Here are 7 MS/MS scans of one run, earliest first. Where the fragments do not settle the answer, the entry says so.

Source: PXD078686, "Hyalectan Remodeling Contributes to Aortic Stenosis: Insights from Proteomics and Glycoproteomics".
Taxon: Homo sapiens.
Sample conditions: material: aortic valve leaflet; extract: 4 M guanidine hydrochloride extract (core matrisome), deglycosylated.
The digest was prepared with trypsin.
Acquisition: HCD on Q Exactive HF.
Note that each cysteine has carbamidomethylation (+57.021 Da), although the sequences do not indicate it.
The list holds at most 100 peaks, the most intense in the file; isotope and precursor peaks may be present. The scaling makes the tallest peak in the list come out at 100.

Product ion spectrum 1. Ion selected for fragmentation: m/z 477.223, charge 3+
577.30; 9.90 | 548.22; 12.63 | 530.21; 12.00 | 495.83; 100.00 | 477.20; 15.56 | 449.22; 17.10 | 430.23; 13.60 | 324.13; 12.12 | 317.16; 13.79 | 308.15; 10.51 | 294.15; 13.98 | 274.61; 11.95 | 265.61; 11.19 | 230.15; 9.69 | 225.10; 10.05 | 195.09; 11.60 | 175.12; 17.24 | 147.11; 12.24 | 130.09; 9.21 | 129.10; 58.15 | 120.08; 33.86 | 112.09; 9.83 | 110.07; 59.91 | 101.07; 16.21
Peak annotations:
m/z 110.07: immonium H
m/z 129.10: y1-H2O
m/z 120.08: immonium F
m/z 101.07: immonium Q
m/z 294.15: y2
m/z 430.23: y4-CH4SO
m/z 548.22: b5
m/z 147.11: y1
m/z 324.13: b3
m/z 530.21: b5-H2O
m/z 274.61: b5++
m/z 195.09: b2
m/z 265.61: b5-H2O++
m/z 225.10: int(HS)
m/z 577.30: y5-CH4SO
m/z 230.15: y2-CH4SO
m/z 130.09: y1-NH3
Sequence: GHEHSIQFAEM[Oxidation]K (fairly confident, 90%)
Chemical formula: C61H92N18O20S
Observed mass: 1428.647 Da
Order not fixed by the main ion series: G1-H2, H4-S5, I6-E10

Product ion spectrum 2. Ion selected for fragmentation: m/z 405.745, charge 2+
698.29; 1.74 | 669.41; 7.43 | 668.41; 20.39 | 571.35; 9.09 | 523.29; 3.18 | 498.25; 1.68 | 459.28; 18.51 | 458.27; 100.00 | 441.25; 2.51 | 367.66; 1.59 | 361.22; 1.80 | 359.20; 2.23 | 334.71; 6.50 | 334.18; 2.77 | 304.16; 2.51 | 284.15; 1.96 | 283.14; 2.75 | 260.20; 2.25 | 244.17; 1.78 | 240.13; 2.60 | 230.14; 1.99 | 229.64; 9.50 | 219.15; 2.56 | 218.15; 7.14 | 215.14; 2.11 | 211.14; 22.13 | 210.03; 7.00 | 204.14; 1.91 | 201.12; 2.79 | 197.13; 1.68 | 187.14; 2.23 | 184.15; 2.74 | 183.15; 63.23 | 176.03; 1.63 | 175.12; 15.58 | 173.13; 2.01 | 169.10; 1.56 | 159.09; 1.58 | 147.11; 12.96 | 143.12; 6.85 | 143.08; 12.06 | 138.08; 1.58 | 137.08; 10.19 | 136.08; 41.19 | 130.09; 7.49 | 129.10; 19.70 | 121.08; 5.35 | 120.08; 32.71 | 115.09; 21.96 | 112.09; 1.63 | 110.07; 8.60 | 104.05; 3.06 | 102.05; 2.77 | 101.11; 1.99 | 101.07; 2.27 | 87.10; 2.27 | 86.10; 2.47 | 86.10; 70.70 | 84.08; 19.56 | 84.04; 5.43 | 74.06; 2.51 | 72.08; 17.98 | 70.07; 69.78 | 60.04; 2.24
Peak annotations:
m/z 458.27: y4
m/z 86.10: immonium L/I
m/z 70.07: immonium P
m/z 183.15: int(PL-CO)
m/z 211.14: int(PL)
m/z 115.09: a2
m/z 668.41: y6
m/z 459.28: y4 isotope
m/z 72.08: immonium V
m/z 175.12: y1
m/z 143.08: b2
m/z 229.64: y4++
m/z 571.35: y5
m/z 669.41: y6 isotope
m/z 334.71: y6++
m/z 184.15: int(PL-CO) isotope
m/z 240.13: b3
m/z 441.25: y4-NH3
m/z 87.10: immonium L/I isotope
m/z 60.04: immonium S
m/z 230.14: y4++ isotope
m/z 361.22: y3
m/z 112.09: immonium R-NH3
m/z 169.10: int(AP)
Sequence: AAPLPSVR (confident, 99%)
Chemical formula: C36H63N11O10
Observed mass: 809.475 Da
Order not fixed by the main ion series: S6-V7

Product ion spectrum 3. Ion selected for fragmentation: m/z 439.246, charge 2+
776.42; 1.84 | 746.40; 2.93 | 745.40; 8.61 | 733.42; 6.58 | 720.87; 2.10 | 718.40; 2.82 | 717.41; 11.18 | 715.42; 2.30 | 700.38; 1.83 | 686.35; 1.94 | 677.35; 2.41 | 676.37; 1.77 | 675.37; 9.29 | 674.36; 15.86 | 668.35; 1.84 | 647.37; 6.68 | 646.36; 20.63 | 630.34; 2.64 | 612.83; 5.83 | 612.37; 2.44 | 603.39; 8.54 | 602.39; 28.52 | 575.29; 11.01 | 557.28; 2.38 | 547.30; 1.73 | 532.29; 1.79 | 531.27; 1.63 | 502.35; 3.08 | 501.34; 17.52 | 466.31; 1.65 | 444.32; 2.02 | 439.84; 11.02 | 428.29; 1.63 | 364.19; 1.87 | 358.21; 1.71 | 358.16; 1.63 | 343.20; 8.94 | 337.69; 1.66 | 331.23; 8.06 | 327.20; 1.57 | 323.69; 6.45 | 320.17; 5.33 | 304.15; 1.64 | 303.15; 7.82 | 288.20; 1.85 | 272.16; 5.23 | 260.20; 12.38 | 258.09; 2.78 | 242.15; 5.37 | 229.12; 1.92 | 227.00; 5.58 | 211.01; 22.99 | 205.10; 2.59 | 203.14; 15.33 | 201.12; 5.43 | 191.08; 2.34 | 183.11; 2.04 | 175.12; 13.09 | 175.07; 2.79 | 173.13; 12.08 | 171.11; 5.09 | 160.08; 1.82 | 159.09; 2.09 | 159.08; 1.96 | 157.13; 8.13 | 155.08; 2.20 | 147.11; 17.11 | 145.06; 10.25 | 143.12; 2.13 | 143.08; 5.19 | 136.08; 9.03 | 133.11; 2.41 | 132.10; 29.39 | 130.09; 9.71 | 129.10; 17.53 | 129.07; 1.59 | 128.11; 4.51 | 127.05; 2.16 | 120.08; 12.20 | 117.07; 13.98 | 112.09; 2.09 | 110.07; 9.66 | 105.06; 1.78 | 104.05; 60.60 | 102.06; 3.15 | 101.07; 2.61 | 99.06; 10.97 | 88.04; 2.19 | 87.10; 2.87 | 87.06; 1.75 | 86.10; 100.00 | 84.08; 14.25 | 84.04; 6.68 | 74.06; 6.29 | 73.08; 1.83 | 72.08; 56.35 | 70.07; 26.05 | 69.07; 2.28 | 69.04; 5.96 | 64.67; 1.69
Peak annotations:
m/z 86.10: immonium L/I
m/z 104.05: immonium M
m/z 602.39: y6
m/z 129.10: y1-H2O
m/z 501.34: y5
m/z 147.11: y1
m/z 84.08: immonium K-NH3
m/z 117.07: a2
m/z 260.20: y2
m/z 145.06: b2
m/z 130.09: y1-NH3
m/z 343.20: int(TGLA)
m/z 603.39: y6 isotope
m/z 331.23: y3
m/z 733.42: y7
m/z 74.06: immonium T
m/z 242.15: int(GLA)
m/z 272.16: int(TGL)
m/z 502.35: y5 isotope
m/z 87.10: immonium L/I isotope
m/z 258.09: b3-H2O
m/z 715.42: y7-H2O
m/z 127.05: b2-H2O
m/z 444.32: y4
m/z 105.06: immonium M isotope
m/z 358.21: y7-H2O++
Sequence: GSMTGLALK (confident, 99%)
Chemical formula: C37H68N10O12S
Observed mass: 876.477 Da
Order not fixed by the main ion series: G1-S2

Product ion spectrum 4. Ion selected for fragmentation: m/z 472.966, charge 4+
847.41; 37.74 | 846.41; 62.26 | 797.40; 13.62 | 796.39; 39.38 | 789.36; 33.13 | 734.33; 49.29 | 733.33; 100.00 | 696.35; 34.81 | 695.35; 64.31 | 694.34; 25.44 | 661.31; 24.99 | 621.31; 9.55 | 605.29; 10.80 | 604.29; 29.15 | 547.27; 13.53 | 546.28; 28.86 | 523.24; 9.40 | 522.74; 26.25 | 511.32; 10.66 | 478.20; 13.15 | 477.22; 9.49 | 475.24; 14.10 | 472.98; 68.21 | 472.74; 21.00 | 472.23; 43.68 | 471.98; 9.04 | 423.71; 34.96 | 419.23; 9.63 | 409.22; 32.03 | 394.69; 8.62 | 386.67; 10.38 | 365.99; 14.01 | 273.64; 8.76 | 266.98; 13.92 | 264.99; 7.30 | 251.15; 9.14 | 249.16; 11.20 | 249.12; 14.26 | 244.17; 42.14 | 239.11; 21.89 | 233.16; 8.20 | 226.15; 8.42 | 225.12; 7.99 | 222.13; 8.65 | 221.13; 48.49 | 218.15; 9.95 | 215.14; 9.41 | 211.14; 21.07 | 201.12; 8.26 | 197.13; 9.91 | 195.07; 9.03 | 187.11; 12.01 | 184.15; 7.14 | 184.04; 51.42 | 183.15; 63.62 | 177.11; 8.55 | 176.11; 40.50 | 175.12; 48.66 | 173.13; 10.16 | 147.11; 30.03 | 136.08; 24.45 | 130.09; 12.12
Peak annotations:
m/z 175.12: y1
m/z 789.36: y6
m/z 409.22: y3
m/z 546.28: y4
m/z 661.31: y5
m/z 239.11: b2-H2O
m/z 478.20: b4-NH3
m/z 386.67: y6-NH3++
m/z 477.22: b4-H2O
m/z 273.64: y4++
Sequence: QQTHMLDVM[Oxidation]QDHFSR (leaning, 65%); or QQTHM[Oxidation]LDVMQDHFSR (doubtful, 20%)
Observed mass: 1887.835 Da

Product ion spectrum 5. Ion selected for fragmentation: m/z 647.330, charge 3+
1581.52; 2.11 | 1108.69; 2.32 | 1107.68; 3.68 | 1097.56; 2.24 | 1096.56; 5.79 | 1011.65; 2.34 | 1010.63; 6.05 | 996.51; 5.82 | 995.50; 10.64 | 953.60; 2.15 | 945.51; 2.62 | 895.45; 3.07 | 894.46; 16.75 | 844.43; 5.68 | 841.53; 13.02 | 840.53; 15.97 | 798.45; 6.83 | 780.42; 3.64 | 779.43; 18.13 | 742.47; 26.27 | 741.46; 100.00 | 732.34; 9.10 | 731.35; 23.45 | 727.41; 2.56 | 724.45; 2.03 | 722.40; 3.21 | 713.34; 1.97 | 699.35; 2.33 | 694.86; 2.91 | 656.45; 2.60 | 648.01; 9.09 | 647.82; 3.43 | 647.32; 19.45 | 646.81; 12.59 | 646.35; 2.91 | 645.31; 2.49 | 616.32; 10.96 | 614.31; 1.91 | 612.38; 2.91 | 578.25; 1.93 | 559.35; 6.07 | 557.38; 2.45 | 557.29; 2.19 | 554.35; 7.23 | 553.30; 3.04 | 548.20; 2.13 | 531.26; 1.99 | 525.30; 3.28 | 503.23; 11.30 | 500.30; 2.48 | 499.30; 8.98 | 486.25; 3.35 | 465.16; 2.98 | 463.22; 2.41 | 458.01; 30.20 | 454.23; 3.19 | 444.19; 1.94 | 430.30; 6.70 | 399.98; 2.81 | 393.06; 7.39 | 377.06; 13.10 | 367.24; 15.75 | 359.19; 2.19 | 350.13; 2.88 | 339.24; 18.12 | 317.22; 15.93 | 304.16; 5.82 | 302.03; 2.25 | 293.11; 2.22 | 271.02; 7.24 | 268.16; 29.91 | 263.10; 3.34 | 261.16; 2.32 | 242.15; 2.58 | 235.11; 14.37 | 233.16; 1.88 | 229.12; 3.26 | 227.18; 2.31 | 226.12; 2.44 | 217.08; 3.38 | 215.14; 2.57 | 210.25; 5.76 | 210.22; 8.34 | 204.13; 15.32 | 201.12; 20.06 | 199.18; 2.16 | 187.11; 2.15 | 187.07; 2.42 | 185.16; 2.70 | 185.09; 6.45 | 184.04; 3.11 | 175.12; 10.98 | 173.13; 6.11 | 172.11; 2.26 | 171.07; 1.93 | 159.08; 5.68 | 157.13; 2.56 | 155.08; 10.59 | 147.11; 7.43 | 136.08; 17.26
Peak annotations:
m/z 136.08: immonium Y
m/z 503.23: b4
m/z 175.12: y1
m/z 616.32: b5
m/z 995.50: y8
m/z 996.51: y8 isotope
m/z 486.25: y4-NH3
m/z 699.35: b6-H2O
m/z 359.19: b6++
m/z 187.11: b2
Sequence: VSCRITDLYTDLRDGR (leaning, 80%)
Observed mass: 1938.968 Da

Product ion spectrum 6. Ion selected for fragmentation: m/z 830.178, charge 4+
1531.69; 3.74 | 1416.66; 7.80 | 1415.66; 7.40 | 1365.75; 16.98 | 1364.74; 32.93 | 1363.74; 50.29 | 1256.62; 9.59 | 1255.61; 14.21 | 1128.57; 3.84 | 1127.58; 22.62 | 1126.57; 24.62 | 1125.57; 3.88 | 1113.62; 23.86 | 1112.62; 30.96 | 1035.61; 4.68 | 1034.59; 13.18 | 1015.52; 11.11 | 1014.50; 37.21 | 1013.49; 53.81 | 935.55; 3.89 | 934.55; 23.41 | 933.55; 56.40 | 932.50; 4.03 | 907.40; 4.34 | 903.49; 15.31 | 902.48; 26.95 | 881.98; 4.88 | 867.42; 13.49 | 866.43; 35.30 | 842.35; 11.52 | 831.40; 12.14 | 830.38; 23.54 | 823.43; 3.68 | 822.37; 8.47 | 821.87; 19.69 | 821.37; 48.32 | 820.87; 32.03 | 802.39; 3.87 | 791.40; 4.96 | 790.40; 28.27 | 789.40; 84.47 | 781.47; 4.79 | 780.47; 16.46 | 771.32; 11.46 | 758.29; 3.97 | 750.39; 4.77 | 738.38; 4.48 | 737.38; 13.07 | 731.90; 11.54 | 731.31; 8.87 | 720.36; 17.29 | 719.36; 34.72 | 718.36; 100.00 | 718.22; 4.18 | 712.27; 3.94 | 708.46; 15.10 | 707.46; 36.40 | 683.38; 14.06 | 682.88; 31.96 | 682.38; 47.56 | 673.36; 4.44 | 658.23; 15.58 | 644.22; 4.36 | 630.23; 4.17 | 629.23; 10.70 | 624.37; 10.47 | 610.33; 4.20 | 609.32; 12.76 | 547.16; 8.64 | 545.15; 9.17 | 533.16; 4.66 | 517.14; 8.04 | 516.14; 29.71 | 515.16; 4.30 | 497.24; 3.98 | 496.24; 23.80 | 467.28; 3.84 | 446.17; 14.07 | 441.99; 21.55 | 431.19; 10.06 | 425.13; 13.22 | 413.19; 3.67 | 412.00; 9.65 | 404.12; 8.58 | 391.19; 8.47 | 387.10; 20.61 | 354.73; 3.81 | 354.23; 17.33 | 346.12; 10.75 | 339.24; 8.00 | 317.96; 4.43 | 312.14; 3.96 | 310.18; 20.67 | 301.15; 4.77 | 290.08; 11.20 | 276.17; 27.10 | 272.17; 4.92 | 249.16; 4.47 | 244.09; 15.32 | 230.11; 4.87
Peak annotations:
m/z 933.55: y8
m/z 1363.74: y12
m/z 682.38: y12++
m/z 707.46: y6
m/z 1364.74: y12 isotope
m/z 682.88: y12++ isotope
m/z 934.55: y8 isotope
m/z 354.23: y6++
m/z 1365.75: y12 2nd isotope
m/z 780.47: b9
m/z 708.46: y6 isotope
m/z 683.38: y12++ 2nd isotope
m/z 1034.59: y9
m/z 731.90: y13++
m/z 346.12: int(TED)
m/z 624.37: b7
m/z 431.19: int(PTMT)
m/z 339.24: int(PIK)
m/z 272.17: y2
m/z 881.98: y16++
m/z 301.15: int(TQA)
m/z 673.36: y12-H2O++
m/z 932.50: y17++
m/z 935.55: y8 2nd isotope
m/z 1125.57: b12
m/z 467.28: y8++
m/z 354.73: y6++ isotope
Sequence: LGPVSAVGVTEDEAETTQAVPTMTPEPPIKPR (confident, 99%)
Chemical formula: C144H237N37O50S
Observed mass: 3316.683 Da
Order not fixed by the main ion series: L1-V7, G8-V9, T10-D12, E13-E15, T17-A19, P21-M23, P25-E26, P27-K30, P31-R32

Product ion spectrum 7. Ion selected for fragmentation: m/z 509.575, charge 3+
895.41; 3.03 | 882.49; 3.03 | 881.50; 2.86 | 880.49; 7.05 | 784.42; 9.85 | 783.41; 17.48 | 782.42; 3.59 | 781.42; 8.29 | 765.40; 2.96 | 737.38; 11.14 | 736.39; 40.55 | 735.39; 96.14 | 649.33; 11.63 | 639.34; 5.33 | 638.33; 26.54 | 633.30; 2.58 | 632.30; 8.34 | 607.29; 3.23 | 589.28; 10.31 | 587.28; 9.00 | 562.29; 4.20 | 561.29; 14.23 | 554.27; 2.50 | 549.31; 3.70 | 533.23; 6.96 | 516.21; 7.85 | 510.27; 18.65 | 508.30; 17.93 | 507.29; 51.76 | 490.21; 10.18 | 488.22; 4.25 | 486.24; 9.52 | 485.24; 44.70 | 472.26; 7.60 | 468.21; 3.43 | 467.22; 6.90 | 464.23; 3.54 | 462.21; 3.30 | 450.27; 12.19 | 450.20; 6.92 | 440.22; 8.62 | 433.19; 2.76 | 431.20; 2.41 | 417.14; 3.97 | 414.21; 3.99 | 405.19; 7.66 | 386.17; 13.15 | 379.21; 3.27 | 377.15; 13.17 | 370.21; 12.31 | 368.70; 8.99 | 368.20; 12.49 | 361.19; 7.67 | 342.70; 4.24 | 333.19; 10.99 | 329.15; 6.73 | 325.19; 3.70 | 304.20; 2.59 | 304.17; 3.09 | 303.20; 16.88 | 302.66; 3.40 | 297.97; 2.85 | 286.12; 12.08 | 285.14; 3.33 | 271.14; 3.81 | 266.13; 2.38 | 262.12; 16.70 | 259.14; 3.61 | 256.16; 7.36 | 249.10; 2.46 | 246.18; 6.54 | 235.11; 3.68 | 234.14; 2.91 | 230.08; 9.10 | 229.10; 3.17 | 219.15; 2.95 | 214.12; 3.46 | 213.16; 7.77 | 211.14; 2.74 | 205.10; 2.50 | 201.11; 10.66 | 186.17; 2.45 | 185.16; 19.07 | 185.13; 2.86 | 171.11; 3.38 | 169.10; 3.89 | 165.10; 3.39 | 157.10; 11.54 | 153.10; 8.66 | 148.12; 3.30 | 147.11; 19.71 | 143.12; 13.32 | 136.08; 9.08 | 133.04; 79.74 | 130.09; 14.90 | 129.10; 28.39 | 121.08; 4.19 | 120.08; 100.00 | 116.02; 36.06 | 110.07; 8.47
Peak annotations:
m/z 120.08: immonium F
m/z 735.39: y7
m/z 133.04: immonium C(cam)
m/z 507.29: y5
m/z 485.24: b5
m/z 736.39: y7 isotope
m/z 129.10: a2
m/z 638.33: y6
m/z 147.11: y1
m/z 508.30: y5 isotope
m/z 303.20: y3
m/z 262.12: int(GFG)
m/z 130.09: y1-NH3
m/z 377.15: int(NDF)
m/z 386.17: int(GVND)
m/z 368.20: y7++
m/z 370.21: b4
m/z 450.27: y4
m/z 286.12: int(PMG)
m/z 157.10: b2
m/z 737.38: y7 2nd isotope
m/z 201.11: int(PM-CO)
m/z 589.28: int(PMGFGV)
m/z 490.21: int(PMGFG)
m/z 486.24: b5 isotope
m/z 230.08: int(ND)
m/z 368.70: y7++ isotope
m/z 632.30: b6
m/z 361.19: int(GFGV)
m/z 256.16: b3
m/z 467.22: b5-H2O
m/z 329.15: int(VND)
m/z 246.18: y2
m/z 639.34: y6 isotope
m/z 121.08: immonium F isotope
m/z 271.14: int(GVN)
m/z 214.12: int(VN)
m/z 468.21: b5-NH3
m/z 148.12: y1 isotope
m/z 229.10: int(PM)
m/z 304.17: int(FGV)
m/z 895.41: y8
m/z 433.19: int(PMGF)
m/z 304.20: y3 isotope
m/z 633.30: b6 isotope
m/z 205.10: int(GF)
Sequence: VGVNDFCPMGFGVK (confident, 99%)
Chemical formula: C68H103N17O19S2
Observed mass: 1525.703 Da
Order not fixed by the main ion series: V1-G2